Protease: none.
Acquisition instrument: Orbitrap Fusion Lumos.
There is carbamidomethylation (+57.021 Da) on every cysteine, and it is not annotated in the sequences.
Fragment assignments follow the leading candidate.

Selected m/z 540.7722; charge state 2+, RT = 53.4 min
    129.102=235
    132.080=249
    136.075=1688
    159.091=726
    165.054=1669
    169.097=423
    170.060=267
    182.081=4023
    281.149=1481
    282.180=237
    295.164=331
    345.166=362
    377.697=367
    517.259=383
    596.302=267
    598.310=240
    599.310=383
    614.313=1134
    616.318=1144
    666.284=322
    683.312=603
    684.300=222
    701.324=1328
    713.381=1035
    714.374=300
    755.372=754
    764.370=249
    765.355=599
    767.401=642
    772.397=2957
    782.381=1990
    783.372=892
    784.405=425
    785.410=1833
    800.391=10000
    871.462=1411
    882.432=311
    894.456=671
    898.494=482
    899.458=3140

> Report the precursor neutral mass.
1079.530 Da. Working: subtract the proton mass 1.00728 from the m/z, then multiply by 2.

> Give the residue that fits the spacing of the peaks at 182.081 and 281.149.
The match is valine (V): gap 99.068, residue mass 99.068.

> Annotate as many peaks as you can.
182.081: y1+, 281.149: y2+, 894.456: y8+, 701.324: b6+, 800.391: b7+, 899.458: b8+, 683.312: b6-H2O+, 684.300: b6-NH3+, 782.381: b7-H2O+, 783.372: b7-NH3+, 882.432: b8-NH3+, 772.397: a7+, 871.462: a8+, 614.313: internal PKDSSV, 136.075: imm. Y, 159.091: imm. W

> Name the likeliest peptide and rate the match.
- WPKDSSVVY	0.99

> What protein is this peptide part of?
Zinc finger and BTB domain-containing protein 21 (ZBTB21, Q9ULJ3, Homo sapiens), residues 208 to 216.

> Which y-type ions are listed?
y1, y2 and y8.

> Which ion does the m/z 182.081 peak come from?
The peak at m/z 182.081 is the ion y1+, which here means the last residue (Y), charge 1+.